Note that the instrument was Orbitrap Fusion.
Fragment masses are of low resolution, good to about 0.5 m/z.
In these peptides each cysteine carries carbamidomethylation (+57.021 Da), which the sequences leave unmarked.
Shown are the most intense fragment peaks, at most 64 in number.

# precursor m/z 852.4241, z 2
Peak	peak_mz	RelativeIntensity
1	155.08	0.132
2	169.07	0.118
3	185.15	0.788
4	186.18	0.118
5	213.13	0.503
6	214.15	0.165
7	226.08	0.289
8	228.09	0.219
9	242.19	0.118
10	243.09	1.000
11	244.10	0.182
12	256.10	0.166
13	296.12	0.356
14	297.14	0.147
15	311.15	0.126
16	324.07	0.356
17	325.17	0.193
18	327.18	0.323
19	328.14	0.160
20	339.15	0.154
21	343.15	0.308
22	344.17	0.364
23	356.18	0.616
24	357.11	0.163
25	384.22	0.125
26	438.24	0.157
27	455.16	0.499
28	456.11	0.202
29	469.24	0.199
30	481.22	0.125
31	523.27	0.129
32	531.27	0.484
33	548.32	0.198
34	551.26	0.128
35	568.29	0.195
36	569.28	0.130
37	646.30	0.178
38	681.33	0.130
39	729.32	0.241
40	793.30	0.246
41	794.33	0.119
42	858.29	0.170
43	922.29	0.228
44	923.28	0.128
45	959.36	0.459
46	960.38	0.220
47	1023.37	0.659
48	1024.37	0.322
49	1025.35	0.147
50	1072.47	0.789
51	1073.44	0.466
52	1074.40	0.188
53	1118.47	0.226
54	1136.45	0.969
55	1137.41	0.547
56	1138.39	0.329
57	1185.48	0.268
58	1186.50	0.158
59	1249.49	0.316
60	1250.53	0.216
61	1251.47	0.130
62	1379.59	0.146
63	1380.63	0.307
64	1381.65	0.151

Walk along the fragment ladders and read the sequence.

The precursor appears at m/z 852.4241 with charge 2+; its neutral mass is 1702.834 Da.

y series from the C-terminal end, starting value H2O + H+ (19.018):
y? 155.08: +136.06 = an unresolved gap
y? 256.10: +101.02 = T
y? 343.15: +87.05 = S
y? 531.27: +188.12 = a gap that could be G + M, or S + T
y? 646.30: +115.03 = D
y? 793.30: +147.00 = tentatively F, or M(+15.99)
y? 922.29: +128.99 = E
y? 1023.37: +101.08 = T
y? 1136.45: +113.08 = L/I
y? 1249.49: +113.04 = L/I
Mass difference, last y ion to MH+: 454.35 = an unresolved gap

Series: b; read from: N-terminus; start: a proton (1.007):
b2 213.13: +212.12 = a gap that could be D + P, or L/I + V
b3 327.18: +114.05 = N
b4 455.16: +127.98 = K/Q
b5 568.29: +113.13 = L/I
b6 681.33: +113.04 = L/I

Together the steps give [212.12 Da]N(K/Q)LLTE[147.00 Da]D[188.12 Da]ST[136.06 Da], with each open stretch written as its mass. L = Leu or Ile.

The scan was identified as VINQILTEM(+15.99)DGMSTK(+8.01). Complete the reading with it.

Gap 212.12 -> VI (212.152)
Gap 147.00 -> M(+15.99) (147.035)
Gap 188.12 -> GM (188.062)
Gap 136.06 -> K(+8.01) (136.109)
The whole peptide comes to 1702.836 Da, against 1702.834 measured.

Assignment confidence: high, 99%
Annotation: 1136.45 (y10), 185.15 (a2), 1023.37 (y9), 1137.41 (y10 13C), 213.13 (b2), 455.16 (b4), 531.27 (y5), 327.18 (b3), 1024.37 (y9 13C), 1249.49 (y11), 343.15 (y3), 793.30 (y7), 922.29 (y8), 1118.47 (y10-18), 1250.53 (y11 13C), 456.11 (b4 13C), 568.29 (b5), 646.30 (y6), 256.10 (y2), 438.24 (b4-17), 155.08 (y1), 681.33 (b6), 551.26 (b5-17), 923.28 (y8 13C), 794.33 (y7 13C)